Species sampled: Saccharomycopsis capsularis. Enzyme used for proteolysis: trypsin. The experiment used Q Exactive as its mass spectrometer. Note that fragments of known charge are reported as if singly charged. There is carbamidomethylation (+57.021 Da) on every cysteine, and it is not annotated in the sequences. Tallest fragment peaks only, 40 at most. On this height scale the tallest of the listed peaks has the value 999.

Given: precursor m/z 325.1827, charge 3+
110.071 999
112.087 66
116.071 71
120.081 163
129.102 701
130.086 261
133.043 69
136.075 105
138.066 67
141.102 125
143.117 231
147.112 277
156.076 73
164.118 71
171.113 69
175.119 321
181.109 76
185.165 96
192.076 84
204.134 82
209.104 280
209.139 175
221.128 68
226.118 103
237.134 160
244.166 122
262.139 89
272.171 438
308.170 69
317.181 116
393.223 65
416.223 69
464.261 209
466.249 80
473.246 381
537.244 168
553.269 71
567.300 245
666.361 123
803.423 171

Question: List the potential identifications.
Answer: VAHVTGHPR
Estimated confidence: 0.99

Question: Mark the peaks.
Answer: 110.071 H immonium, 272.171 y2, 175.119 y1, 567.300 y5, 143.117 a2, 803.423 y7, 666.361 y6, 466.249 y4, 171.113 b2, 308.170 b3, 112.087 R-NH3 immonium

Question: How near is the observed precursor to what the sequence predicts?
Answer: With a calculated m/z of 325.1824, the error comes to +0.9 ppm.

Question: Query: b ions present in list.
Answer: b2 and b3.